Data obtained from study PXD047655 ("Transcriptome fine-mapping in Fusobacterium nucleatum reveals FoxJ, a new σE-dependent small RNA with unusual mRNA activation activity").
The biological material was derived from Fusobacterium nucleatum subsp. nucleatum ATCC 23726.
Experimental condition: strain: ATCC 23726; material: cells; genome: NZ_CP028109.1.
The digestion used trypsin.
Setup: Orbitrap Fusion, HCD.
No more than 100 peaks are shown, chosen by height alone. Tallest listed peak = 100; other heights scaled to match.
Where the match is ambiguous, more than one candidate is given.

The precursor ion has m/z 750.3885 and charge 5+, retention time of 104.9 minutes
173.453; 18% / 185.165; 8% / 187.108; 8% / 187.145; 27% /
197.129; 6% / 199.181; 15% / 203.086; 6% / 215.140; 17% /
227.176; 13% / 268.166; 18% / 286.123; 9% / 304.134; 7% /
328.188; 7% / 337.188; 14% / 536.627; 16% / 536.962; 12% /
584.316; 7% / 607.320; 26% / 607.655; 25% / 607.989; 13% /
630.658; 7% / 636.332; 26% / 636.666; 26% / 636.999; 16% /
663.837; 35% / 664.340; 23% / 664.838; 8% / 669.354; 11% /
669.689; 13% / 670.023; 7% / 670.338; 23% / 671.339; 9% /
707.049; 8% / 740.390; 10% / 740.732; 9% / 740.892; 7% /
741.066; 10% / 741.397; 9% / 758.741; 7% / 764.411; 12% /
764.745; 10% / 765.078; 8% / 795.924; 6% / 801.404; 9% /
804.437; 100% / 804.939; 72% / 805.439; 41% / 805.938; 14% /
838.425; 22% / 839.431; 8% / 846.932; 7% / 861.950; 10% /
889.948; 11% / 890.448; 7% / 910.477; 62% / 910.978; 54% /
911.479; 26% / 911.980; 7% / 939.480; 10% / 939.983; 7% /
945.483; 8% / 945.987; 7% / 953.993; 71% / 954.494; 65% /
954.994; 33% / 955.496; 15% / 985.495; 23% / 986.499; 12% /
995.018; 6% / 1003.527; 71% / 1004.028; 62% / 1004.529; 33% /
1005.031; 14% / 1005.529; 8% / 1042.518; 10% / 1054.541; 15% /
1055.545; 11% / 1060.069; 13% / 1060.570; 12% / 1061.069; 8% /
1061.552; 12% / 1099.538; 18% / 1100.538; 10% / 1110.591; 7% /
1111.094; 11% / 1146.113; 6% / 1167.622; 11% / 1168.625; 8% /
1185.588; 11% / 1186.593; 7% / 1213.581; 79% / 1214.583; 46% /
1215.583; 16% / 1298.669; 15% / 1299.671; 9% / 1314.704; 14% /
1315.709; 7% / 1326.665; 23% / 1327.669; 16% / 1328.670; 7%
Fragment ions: [(1314.704, "y12"), (804.437, "y14^2 +HR"), (536.627, "y14^3"), (861.950, "y15^2 +D"), (910.477, "y16^2 +P"), (607.320, "y16^3"), (953.993, "y17^2 +S"), (636.332, "y17^3"), (1003.527, "y18^2 +V"), (669.354, "y18^3"), (1060.069, "y19^2 +I"), (707.049, "y19^3"), (1110.591, "y20^2 +T"), (1146.113, "y21^2 +A"), (764.411, "y21^3"), (670.338, "b6"), (838.425, "b8 +PA"), (985.495, "b9 +F"), (1042.518, "b10 +G"), (1099.538, "b11 +G"), (1213.581, "b12 +N"), (1326.665, "b13 +L"), (663.837, "b13^2"), (795.924, "y14-NH3^2"), (945.483, "y17-NH3^2"), (995.018, "y18-NH3^2"), (197.129, "a2"), (1185.588, "a12"), (1298.669, "a13"), (187.108, "internal VS"), (187.145, "internal TI-CO"), (203.086, "internal MA"), (215.140, "internal TI"), (286.123, "internal MAT-H2O"), (304.134, "internal MAT"), (536.962, "y14^3 isotope"), (607.655, "y16^3 isotope"), (607.989, "y16^3 2nd isotope"), (636.666, "y17^3 isotope"), (636.999, "y17^3 2nd isotope"), (664.340, "b13^2 isotope"), (664.838, "b13^2 2nd isotope"), (669.689, "y18^3 isotope"), (670.023, "y18^3 2nd isotope"), (671.339, "b6 isotope"), (764.745, "y21^3 isotope"), (765.078, "y21^3 2nd isotope"), (804.939, "y14^2 isotope"), (805.439, "y14^2 2nd isotope"), (805.938, "y14^2 3rd isotope"), (839.431, "b8 isotope"), (910.978, "y16^2 isotope"), (911.479, "y16^2 2nd isotope"), (911.980, "y16^2 3rd isotope"), (945.987, "y17-NH3^2 isotope"), (954.494, "y17^2 isotope"), (954.994, "y17^2 2nd isotope"), (955.496, "y17^2 3rd isotope"), (986.499, "b9 isotope"), (1004.028, "y18^2 isotope"), (1004.529, "y18^2 2nd isotope"), (1005.031, "y18^2 3rd isotope"), (1060.570, "y19^2 isotope"), (1061.069, "y19^2 2nd isotope"), (1100.538, "b11 isotope"), (1111.094, "y20^2 isotope"), (1186.593, "a12 isotope"), (1214.583, "b12 isotope"), (1215.583, "b12 2nd isotope"), (1299.671, "a13 isotope"), (1315.709, "y12 isotope"), (1327.669, "b13 isotope"), (1328.670, "b13 2nd isotope")]
Putative peptide: [Gln->pyro-Glu]-QLGMTRPAFGGNLMATIVSPDHRPQMATVRPGVMK - very high, 99%
Molecular formula: C162H267N49O45S4; Calculated monoisotopic mass: 3746.8994 Da; Error: +1.8 ppm; Matched intensity: 85%; Protein: Electron transfer flavoprotein FAD-binding domain protein (etfA, D5RDU7); Measured neutral mass: 3746.906 Da; Order not shown by the fragments: Q1-R6, P7-A8, H22-R23, P24-K35